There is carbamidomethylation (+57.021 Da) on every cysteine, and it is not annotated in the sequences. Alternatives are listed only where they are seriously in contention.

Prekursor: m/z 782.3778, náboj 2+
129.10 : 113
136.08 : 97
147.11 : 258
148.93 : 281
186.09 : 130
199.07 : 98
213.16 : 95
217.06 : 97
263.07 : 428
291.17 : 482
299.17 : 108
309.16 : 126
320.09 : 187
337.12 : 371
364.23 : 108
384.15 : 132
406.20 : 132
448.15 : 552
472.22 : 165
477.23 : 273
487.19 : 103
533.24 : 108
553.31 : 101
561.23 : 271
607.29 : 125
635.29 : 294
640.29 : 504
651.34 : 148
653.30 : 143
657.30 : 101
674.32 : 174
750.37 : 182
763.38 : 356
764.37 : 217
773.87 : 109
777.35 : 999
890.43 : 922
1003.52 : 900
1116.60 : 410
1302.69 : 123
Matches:
* M[+15.9949]DGQIIIHYADGSK (99%)
PTMs: oxidation on M1; Elemental formula: C67H106N18O23S; Mass error: +0.7 ppm; Matched intensity: 76%; Backbone bonds with an ion: 11 of 13; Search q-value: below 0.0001; Precursor neutral mass: 1562.741 Da; Stretches of unproven order: M1-D2, G12-S13
Peak identities: 147.11 is y1, 291.17 is y3, 406.20 is y4, 477.23 is y5, 640.29 is y6, 777.35 is y7, 890.43 is y8, 1003.52 is y9, 1116.60 is y10, 651.34 is y12(2+), 263.07 is b2, 320.09 is b3, 448.15 is b4, 561.23 is b5, 674.32 is b6, 129.10 is y1-H2O, 199.07 is b2-CH4SO, 384.15 is b4-CH4SO, 657.30 is b6-NH3, 533.24 is a5, 750.37 is precursor-CH4SO(2+), 773.87 is precursor-NH3(2+), 186.09 is int(GQ), 299.17 is int(GQI), 364.23 is int(IIH), 487.19 is int(HYAD), 136.08 is Y immonium

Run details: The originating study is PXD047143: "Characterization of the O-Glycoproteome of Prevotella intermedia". The sample was taken from Prevotella intermedia ATCC 25611 = DSM 20706. Recorded for this sample: strain: ATCC 25611. Enzymatic digestion was performed using trypsin. Measured on Orbitrap Fusion Lumos.